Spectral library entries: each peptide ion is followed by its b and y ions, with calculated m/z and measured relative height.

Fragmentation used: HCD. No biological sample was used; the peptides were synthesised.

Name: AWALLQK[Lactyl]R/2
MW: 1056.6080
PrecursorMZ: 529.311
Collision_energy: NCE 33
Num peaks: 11
175.1190 12 y1
258.1237 52 b2
308.6925 1 y4 2+
329.1608 23 b3
375.2350 6 y2
442.2449 3 b4
503.2936 24 y3
616.3777 43 y4
729.4617 40 y5
800.4988 100 y6
986.5782 1 y7

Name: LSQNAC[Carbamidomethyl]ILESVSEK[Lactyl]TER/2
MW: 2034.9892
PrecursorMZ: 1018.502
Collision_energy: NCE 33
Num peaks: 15
175.1190 28 y1
201.1234 5 b2
304.1616 7 y2
329.1819 6 b3
405.2092 11 y3
443.2249 5 b4
514.2620 17 b5
605.3253 17 y4
734.3679 8 y5
821.4000 41 y6
920.4683 19 y7
1007.5004 69 y8
1136.5430 57 y9
1249.6271 100 y10
1362.7111 43 y11

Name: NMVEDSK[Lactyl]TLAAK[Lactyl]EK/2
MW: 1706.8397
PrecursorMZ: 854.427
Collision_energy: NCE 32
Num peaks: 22
147.1128 94 y1
246.0907 100 b2
276.1554 18 y2
345.1591 46 b3
474.2017 9 b4
489.2159 32 b8 2+
547.3086 32 y4
560.3164 8 y9 2+
618.3457 29 y5
676.2607 4 b6
682.3512 17 y11 2+
731.4298 30 y6
781.3743 9 b13 2+
797.4056 5 y13 2+
832.4775 30 y7
1032.5935 10 y8
1090.5085 3 b9
1119.6256 11 y9
1232.5828 4 b11
1234.6525 20 y10
1363.6951 5 y11
1462.7635 2 y12

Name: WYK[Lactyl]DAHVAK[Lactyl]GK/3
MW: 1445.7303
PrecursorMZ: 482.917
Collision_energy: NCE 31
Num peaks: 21
147.1128 50 y1
204.1343 36 y2
287.6816 2 y5 2+
333.1501 1 b4 2+
350.1499 11 b2
356.2110 17 y6 2+
391.7296 49 y7 2+
404.2504 23 y3
449.2431 19 y8 2+
475.2875 75 y4
522.2509 6 b8 2+
549.3011 100 y9 2+
574.3559 48 y5
630.8328 97 y10 2+
650.8196 11 b10 2+
665.2930 4 b4
711.4148 18 y6
782.4519 10 y7
873.3890 1 b6
897.4789 18 y8
1097.5950 3 y9

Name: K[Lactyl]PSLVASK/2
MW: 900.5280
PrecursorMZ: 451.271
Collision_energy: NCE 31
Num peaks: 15
147.1128 24 y1
234.1448 9 y2
298.1761 25 b2
299.1840 5 b5 2+
305.1819 16 y3
351.2133 21 y7 2+
385.2082 6 b3
404.2504 14 y4
498.2922 5 b4
517.3344 5 y5
597.3607 9 b5
604.3665 36 y6
668.3978 10 b6
701.4192 100 y7
755.4298 2 b7

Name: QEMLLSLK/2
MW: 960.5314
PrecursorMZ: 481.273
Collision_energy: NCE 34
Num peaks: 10
147.1128 100 y1
258.1085 10 b2
260.1969 48 y2
347.2289 96 y3
389.1489 4 b3
460.3130 89 y4
573.3970 76 y5
615.3171 4 b5
704.4375 66 y6
833.4801 13 y7

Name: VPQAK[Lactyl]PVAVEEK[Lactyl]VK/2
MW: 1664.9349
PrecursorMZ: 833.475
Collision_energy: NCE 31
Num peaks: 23
147.1128 46 y1
197.1284 15 b2
246.1812 3 y2
325.1870 6 b3
396.2242 20 b4
446.2973 8 y3
575.3399 26 y4
596.3402 26 b5
635.8663 1 y10 2+
704.3825 6 y5
783.9405 36 y13 2+
792.4614 1 b7
803.4509 4 y6
863.4985 1 b8
874.4880 12 y7
962.5670 1 b9
973.5565 3 y8
1070.6093 100 y9
1220.6521 1 b11
1270.7253 8 y10
1341.7625 12 y11
1420.7682 1 b12
1469.8210 3 y12

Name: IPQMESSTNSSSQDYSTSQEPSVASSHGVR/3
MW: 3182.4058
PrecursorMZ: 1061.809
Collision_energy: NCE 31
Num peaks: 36
175.1190 37 y1
274.1874 41 y2
331.2088 46 y3
339.2027 13 b3
468.2677 6 y4
498.7647 48 y10 2+
555.2997 12 y5
563.2860 2 y11 2+
599.2858 17 b5
627.3153 12 y12 2+
642.3318 53 y6
670.8313 14 y13 2+
686.3178 29 b6
713.3689 43 y7
721.3552 24 y14 2+
764.8712 9 y15 2+
812.4373 3 y8
874.3975 29 b8
996.5221 100 y10
1011.4616 4 y19 2+
1098.4937 8 y21 2+
1125.5647 70 y11
1162.5045 9 b11
1253.6233 19 y12
1293.0709 6 y25 2+
1340.6553 8 y13
1357.5923 31 y26 2+
1377.5951 8 b13
1423.1125 8 y27 2+
1441.7030 19 y14
1455.6201 18 b28 2+
1487.1417 24 y28 2+
1528.7350 6 y15
1655.6853 20 b15
1806.8253 4 y17
1934.8839 4 y18

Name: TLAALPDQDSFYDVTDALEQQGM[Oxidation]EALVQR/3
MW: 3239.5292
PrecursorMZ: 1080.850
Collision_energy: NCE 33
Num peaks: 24
175.1190 50 y1
215.1390 51 b2
286.1761 76 b3
303.1775 83 y2
357.2133 100 b4
402.2459 90 y3
470.2973 42 b5
515.3300 54 y4
586.3671 37 y5
715.4097 27 y6
862.4451 12 y7
919.4666 70 y8
1012.4946 4 b10
1047.5251 36 y9
1158.5443 14 y20 2+
1159.5630 17 b11
1175.5837 41 y10
1304.6263 42 y11
1417.7104 17 y12
1437.6532 14 b13
1488.7476 10 y13
1536.7217 8 b14
1603.7744 7 y14
1704.8221 11 y15

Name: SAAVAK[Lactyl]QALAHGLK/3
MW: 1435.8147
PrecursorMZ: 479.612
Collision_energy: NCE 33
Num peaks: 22
147.1128 23 y1
159.0764 84 b2
159.1128 4 y3 2+
230.1135 37 b3
260.1969 5 y2
317.2183 21 y3
329.1819 18 b4
400.2191 16 b5
454.2773 25 y4
456.7611 43 b9 2+
492.2797 100 b10 2+
519.3087 21 y9 2+
525.3143 28 y5
554.8273 34 y10 2+
600.3351 4 b6
604.3615 12 y11 2+
638.3984 24 y6
639.8801 13 y12 2+
709.4355 57 y7
837.4941 53 y8
1037.6102 19 y9
1108.6473 30 y10

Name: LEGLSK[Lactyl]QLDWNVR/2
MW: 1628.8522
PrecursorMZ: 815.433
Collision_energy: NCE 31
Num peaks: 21
175.1190 100 y1
243.1339 36 b2
274.1874 7 y2
300.1554 94 b3
388.2303 19 y3
413.2395 4 b4
500.2715 10 b5
565.8013 4 y8 2+
574.3096 49 y4
609.3173 18 y9 2+
689.3365 61 y5
694.3701 6 y11 2+
700.3876 8 b6
728.3776 22 b12 2+
802.4206 31 y6
828.4462 3 b7
930.4792 88 y7
1130.5953 42 y8
1217.6273 65 y9
1330.7114 1 y10
1387.7328 20 y11

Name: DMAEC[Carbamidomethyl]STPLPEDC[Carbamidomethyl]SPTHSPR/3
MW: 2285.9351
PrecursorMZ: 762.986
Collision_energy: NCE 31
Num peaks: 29
175.1190 16 y1
247.0747 48 b2
248.6350 1 y4 2+
272.1717 8 y2
318.1118 25 b3
359.2037 10 y3
391.2012 11 y7 2+
447.1544 11 b4
471.2165 11 y8 2+
496.2627 2 y4
528.7300 5 y9 2+
593.2513 1 y10 2+
597.3104 6 y5
641.7776 100 y11 2+
694.3631 5 y6
698.3197 14 y12 2+
746.8461 43 y13 2+
781.3951 6 y7
797.3699 8 y14 2+
840.8859 1 y15 2+
920.9012 10 y16 2+
941.4258 5 y8
985.4225 5 y17 2+
1020.9411 4 y18 2+
1056.4528 5 y9
1185.4954 4 y10
1282.5481 38 y11
1395.6321 7 y12
1492.6849 10 y13

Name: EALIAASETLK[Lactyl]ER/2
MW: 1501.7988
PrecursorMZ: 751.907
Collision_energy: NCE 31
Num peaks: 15
175.1190 48 y1
201.0870 80 b2
304.1616 13 y2
314.1711 57 b3
498.2922 7 b5
504.2776 14 y3
538.7828 1 y9 2+
617.3617 2 y4
718.4094 20 y5
847.4520 9 y6
934.4840 47 y7
1005.5211 70 y8
1076.5582 100 y9
1189.6423 27 y10
1302.7263 1 y11

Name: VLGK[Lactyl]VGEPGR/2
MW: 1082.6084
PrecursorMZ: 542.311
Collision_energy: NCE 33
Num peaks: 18
175.1190 5 y1
213.1598 17 b2
232.1404 1 y2
258.1323 1 y5 2+
270.1812 3 b3
329.1932 37 y3
407.7245 3 y7 2+
436.2352 1 y8 2+
455.2556 1 b9 2+
458.2358 4 y4
470.2973 8 b4
492.7773 3 y9 2+
515.2573 65 y5
569.3657 1 b5
614.3256 67 y6
814.4418 9 y7
871.4632 100 y8
984.5472 9 y9